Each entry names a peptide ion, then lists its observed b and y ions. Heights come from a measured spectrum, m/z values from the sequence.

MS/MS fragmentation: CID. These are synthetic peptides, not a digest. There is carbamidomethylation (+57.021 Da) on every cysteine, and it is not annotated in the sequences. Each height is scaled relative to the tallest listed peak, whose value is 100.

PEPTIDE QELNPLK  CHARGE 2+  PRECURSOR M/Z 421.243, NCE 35
BEGIN PEAKS
- {147.113, 5%} [y1]
- {258.108, 4%} [b2]
- {260.197, 1%} [y2]
- {292.692, 3%} [y5 2+]
- {357.250, 100%} [y3]
- {371.193, 2%} [b3]
- {471.293, 29%} [y4]
- {485.235, 1%} [b4]
- {584.377, 15%} [y5]
- {695.372, 2%} [b6]
- {713.419, 1%} [y6]
END PEAKS

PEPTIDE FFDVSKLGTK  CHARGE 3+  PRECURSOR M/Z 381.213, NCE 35
BEGIN PEAKS
- {209.637, 1%} [y4 2+]
- {295.144, 11%} [b2]
- {305.182, 4%} [y3]
- {317.200, 3%} [y6 2+]
- {362.687, 3%} [b6 2+]
- {366.734, 20%} [y7 2+]
- {410.171, 5%} [b3]
- {418.266, 5%} [y4]
- {419.229, 1%} [b7 2+]
- {424.248, 100%} [y8 2+]
- {497.782, 2%} [y9 2+]
- {498.263, 73%} [b9 2+]
- {546.361, 1%} [y5]
- {633.393, 7%} [y6]
END PEAKS

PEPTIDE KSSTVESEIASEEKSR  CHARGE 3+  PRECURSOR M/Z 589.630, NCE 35
BEGIN PEAKS
- {260.148, 1%} [y4 2+]
- {262.151, 3%} [y2]
- {368.185, 7%} [y6 2+]
- {390.246, 5%} [y3]
- {404.214, 7%} [b4]
- {424.703, 2%} [b8 2+]
- {460.246, 6%} [y8 2+]
- {481.245, 2%} [b9 2+]
- {503.282, 4%} [b5]
- {516.764, 2%} [b10 2+]
- {519.289, 9%} [y4]
- {524.767, 2%} [y9 2+]
- {560.280, 3%} [b11 2+]
- {568.283, 6%} [y10 2+]
- {632.325, 8%} [b6]
- {648.331, 6%} [y5]
- {682.339, 8%} [y12 2+]
- {719.357, 2%} [b7]
- {732.862, 6%} [y13 2+]
- {735.363, 20%} [y6]
- {776.378, 22%} [y14 2+]
- {796.886, 2%} [b15 2+]
- {806.400, 19%} [y7]
- {819.894, 100%} [y15 2+]
- {848.400, 13%} [b8]
- {919.484, 5%} [y8]
- {961.484, 5%} [b9]
- {1032.521, 2%} [b10]
- {1048.527, 1%} [y9]
- {1135.559, 2%} [y10]
- {1377.638, 1%} [b13]
END PEAKS

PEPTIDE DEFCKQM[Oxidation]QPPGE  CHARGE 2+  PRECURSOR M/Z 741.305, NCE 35
BEGIN PEAKS
- {245.077, 2%} [b2]
- {302.135, 14%} [y3]
- {392.145, 2%} [b3]
- {399.187, 88%} [y4]
- {527.246, 4%} [y5]
- {545.736, 4%} [y9 2+]
- {552.176, 5%} [b4]
- {590.742, 3%} [b9 2+]
- {619.271, 33%} [y10 2+]
- {639.268, 2%} [b10 2+]
- {667.779, 7%} [b11 2+]
- {674.281, 3%} [y6]
- {680.271, 2%} [b5]
- {683.792, 1%} [y11 2+]
- {802.340, 4%} [y7]
- {808.329, 2%} [b6]
- {930.435, 11%} [y8]
- {955.365, 9%} [b7]
- {1083.423, 100%} [b8]
- {1090.466, 7%} [y9]
- {1180.476, 5%} [b9]
END PEAKS

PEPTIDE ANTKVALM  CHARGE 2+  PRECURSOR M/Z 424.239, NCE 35
BEGIN PEAKS
- {150.058, 13%} [y1]
- {186.087, 4%} [b2]
- {263.142, 4%} [y2]
- {287.135, 1%} [b3]
- {349.713, 3%} [b7 2+]
- {388.720, 1%} [y7 2+]
- {415.230, 100%} [b4]
- {433.248, 1%} [y4]
- {514.298, 3%} [b5]
- {561.343, 4%} [y5]
- {585.336, 4%} [b6]
- {662.391, 9%} [y6]
- {698.420, 16%} [b7]
END PEAKS

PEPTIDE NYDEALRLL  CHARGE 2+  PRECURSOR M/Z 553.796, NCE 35
BEGIN PEAKS
- {245.186, 32%} [y2]
- {278.114, 32%} [b2]
- {393.140, 9%} [b3]
- {401.287, 57%} [y3]
- {415.243, 1%} [y7 2+]
- {431.706, 31%} [b7 2+]
- {488.248, 84%} [b8 2+]
- {496.774, 18%} [y8 2+]
- {514.371, 34%} [y4]
- {522.183, 19%} [b4]
- {585.408, 30%} [y5]
- {593.220, 13%} [b5]
- {706.304, 25%} [b6]
- {714.451, 24%} [y6]
- {829.478, 100%} [y7]
- {862.405, 65%} [b7]
- {975.489, 23%} [b8]
- {992.541, 1%} [y8]
END PEAKS

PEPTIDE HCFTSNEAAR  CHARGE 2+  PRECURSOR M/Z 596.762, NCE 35
BEGIN PEAKS
- {280.643, 5%} [y5 2+]
- {298.097, 32%} [b2]
- {317.193, 6%} [y3]
- {445.165, 5%} [b3]
- {446.236, 3%} [y4]
- {509.706, 2%} [b9 2+]
- {528.232, 20%} [y9 2+]
- {546.213, 2%} [b4]
- {560.279, 4%} [y5]
- {647.311, 13%} [y6]
- {747.288, 1%} [b6]
- {748.358, 39%} [y7]
- {876.331, 5%} [b7]
- {895.427, 100%} [y8]
- {947.368, 2%} [b8]
- {1018.405, 3%} [b9]
- {1055.458, 46%} [y9]
END PEAKS

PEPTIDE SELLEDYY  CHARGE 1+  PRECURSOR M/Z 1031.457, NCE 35
BEGIN PEAKS
- {330.166, 5%} [b3]
- {345.145, 1%} [y2]
- {443.250, 6%} [b4]
- {572.293, 12%} [b5]
- {589.214, 6%} [y4]
- {687.320, 22%} [b6]
- {702.298, 6%} [y5]
- {815.382, 10%} [y6]
- {850.383, 100%} [b7]
END PEAKS